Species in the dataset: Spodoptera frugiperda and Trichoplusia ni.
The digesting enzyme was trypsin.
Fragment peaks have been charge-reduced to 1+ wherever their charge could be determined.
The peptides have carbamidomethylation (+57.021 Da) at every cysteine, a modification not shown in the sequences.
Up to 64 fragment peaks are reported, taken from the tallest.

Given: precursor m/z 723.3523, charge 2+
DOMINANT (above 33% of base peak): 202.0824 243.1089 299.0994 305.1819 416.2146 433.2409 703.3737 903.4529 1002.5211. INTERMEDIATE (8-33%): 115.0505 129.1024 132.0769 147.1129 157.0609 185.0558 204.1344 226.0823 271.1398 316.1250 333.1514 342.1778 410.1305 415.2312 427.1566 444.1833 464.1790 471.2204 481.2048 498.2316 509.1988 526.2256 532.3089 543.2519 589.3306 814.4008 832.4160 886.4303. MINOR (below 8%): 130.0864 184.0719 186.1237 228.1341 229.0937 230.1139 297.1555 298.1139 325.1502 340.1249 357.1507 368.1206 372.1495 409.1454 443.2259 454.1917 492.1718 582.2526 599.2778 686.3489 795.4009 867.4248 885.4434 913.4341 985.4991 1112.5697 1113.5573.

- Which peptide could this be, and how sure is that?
  1) SNNQVAENGVQTGK (99%)

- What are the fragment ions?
  129.10 = y1-H2O; 130.09 = y1-NH3; 147.11 = y1; 184.07 = b2-H2O; 185.06 = b2-NH3; 186.12 = y2-H2O; 202.08 = b2; 204.13 = y2; 228.13 = internal QV; 229.09 = internal NN; 230.11 = internal QT; 243.11 = internal NQ; 271.14 = internal NGV; 298.11 = b3-H2O; 299.10 = b3-NH3; 305.18 = y3; 316.13 = b3; 342.18 = internal NQV; 357.15 = internal NNQ; 372.15 = internal AENG; 415.23 = y4-H2O; 416.21 = y4-NH3; 427.16 = b4-NH3; 433.24 = y4; 443.23 = y9-H2O^2; 444.18 = b4; 526.23 = b5-NH3; 532.31 = y5; 543.25 = b5; 589.33 = y6; 686.35 = y7-NH3; 703.37 = y7; 814.40 = y8-H2O; 832.42 = y8; 885.44 = y9-H2O; 886.43 = y9-NH3; 903.45 = y9; 985.50 = y10-NH3; 1002.52 = y10; 1112.57 = y11-H2O; 1113.56 = y11-NH3

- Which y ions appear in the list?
  y1, y2, y3, y4, y5, y6, y7, y8, y9 and y10.

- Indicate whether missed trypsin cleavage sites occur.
  No.

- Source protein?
  SFRICE_012360 (SFRICE_012360, A0A2H1V2R7, Spodoptera frugiperda), residues 569 to 582 (shared; other genes: 1).

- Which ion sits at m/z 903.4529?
  Ion: y9. m/z: 903.4529. Corresponds to the last 9 residues (AENGVQTGK), charge 1+.